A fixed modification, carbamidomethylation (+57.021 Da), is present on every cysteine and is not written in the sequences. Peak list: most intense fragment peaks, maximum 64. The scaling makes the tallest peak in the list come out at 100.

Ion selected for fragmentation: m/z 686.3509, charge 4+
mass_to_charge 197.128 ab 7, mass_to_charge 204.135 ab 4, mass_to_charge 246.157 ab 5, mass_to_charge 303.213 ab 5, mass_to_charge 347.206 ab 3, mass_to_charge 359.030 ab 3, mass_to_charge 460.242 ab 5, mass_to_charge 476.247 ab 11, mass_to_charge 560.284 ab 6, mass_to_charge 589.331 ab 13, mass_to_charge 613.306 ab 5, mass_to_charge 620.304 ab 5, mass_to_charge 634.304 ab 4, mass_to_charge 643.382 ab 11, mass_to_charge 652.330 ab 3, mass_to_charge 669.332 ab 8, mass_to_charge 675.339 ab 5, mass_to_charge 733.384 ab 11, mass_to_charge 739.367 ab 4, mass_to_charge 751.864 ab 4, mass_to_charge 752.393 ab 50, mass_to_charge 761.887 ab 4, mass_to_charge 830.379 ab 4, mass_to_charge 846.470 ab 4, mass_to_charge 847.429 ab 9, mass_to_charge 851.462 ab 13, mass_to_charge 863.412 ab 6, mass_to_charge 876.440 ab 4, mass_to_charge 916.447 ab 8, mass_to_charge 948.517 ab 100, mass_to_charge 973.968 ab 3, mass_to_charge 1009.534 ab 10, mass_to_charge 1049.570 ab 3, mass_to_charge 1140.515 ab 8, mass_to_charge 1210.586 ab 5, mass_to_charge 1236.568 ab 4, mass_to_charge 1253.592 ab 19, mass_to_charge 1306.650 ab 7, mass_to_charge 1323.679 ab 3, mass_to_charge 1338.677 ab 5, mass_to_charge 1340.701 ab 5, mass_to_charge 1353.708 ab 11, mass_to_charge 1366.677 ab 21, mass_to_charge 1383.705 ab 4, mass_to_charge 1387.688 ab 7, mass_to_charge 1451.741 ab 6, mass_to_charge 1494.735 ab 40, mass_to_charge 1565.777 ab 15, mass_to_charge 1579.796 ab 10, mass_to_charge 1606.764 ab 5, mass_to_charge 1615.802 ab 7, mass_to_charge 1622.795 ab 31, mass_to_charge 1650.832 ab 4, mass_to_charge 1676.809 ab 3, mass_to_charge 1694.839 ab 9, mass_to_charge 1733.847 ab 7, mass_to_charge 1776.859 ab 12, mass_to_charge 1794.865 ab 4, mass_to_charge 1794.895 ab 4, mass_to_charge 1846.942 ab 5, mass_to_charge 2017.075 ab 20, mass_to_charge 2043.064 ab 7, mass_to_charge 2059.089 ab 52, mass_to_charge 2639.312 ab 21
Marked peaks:
* 246.157 = y2
* 347.206 = y3
* 476.247 = y4
* 589.331 = y5
* 752.393 = y6
* 851.462 = y7
* 948.517 = y8
* 1049.570 = y9
* 1140.515 = b10
* 1253.592 = b11
* 1366.677 = b12
* 1494.735 = b13
* 1565.777 = b14
* 1622.795 = b15
* 847.429 = b16 2+
* 1794.865 = b17
* 1236.568 = b11-NH3
* 675.339 = b12-NH3 2+
* 739.367 = b13-NH3 2+
* 1676.809 = b16-NH3
* 1776.859 = b17-H2O
* 1338.677 = a12
* 197.128 = int. PV
Sequences that fit:
* NNHK[Carbamyl]SNHHGALLQAGATPVYLETAR (0.40)
* [Carbamyl]-NNHKSNHHGALLQAGATPVYLETAR (0.35)

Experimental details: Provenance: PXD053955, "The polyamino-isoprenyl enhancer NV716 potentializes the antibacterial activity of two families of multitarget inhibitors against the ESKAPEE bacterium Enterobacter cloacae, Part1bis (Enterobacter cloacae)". Material from Enterobacter cloacae was analysed. Cells treated overnight with probe plus NV716 were bead-lysed, clicked to desthiobiotin-PEG3-azide and enriched on streptavidin. Proteins ran briefly into a NuPAGE gel and were trypsin digested. LC-MS/MS ran on a Q Exactive Plus with HCD, label-free quantification. Sample conditions: strain: ATCC 23355; material: cell lysate; extract: streptavidin enrichment of click-labelled proteins. Proteolysis was carried out with trypsin. MS instrument: Q Exactive Plus. These are deconvoluted peaks, so an ion of higher charge, the precursor included, can appear at its 1+ m/z.